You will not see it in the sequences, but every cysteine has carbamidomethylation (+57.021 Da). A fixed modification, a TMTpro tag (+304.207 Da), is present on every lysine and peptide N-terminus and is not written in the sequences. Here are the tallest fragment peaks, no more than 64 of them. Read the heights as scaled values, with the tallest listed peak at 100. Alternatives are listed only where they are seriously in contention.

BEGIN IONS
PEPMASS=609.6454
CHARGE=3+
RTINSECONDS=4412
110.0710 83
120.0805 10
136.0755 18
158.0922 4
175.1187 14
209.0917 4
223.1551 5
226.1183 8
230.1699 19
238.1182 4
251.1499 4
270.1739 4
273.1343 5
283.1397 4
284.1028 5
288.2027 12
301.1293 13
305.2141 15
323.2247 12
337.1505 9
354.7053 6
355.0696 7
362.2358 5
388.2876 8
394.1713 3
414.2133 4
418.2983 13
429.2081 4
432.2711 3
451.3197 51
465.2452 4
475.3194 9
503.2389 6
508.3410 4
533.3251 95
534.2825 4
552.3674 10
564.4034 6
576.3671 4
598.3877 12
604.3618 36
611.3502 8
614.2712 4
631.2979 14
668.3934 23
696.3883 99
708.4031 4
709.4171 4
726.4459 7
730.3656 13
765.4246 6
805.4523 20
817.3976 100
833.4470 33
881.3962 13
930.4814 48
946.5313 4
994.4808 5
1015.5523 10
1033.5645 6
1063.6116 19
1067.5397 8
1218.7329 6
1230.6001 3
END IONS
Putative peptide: LDYHISVQNM(ox)MR
P(correct): 70%
Also possible: LDYHISVQNMM(ox)R (confidence 30%)
The peaks do not settle the modification site.
Source protein: ATP synthase peripheral stalk subunit b, mitochondrial (Atp5pb, Q9CQQ7)
Assignments for the first candidate: 175.1187 is y1 | 881.3962 is y7 | 994.4808 is y8 | 418.2983 is b1 | 533.3251 is b2 | 696.3883 is b3 | 833.4470 is b4 | 946.5313 is b5 | 1033.5645 is b6 | 158.0922 is y1-17 | 503.2389 is y4-64 | 631.2979 is y5-64 | 730.3656 is y6-64 | 817.3976 is y7-64 | 930.4814 is y8-64 | 1067.5397 is y9-64 | 1230.6001 is y10-64 | 1015.5523 is b6-18 | 668.3934 is a3 | 805.4523 is a4 | 223.1551 is int. HI-28 | 251.1499 is int. HI | 273.1343 is int. YH-28 | 301.1293 is int. YH | 414.2133 is int. YHI | 429.2081 is int. SVQN | 110.0710 is imm H | 136.0755 is imm Y | 305.2141 is tag ion

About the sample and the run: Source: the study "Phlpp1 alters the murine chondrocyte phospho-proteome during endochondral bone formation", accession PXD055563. The specimen is from Mus musculus. Sample details: material: chondrocytes; extract: total protein (unenriched); fraction: 06. enzyme=trypsin. Data acquired on Orbitrap Fusion Lumos.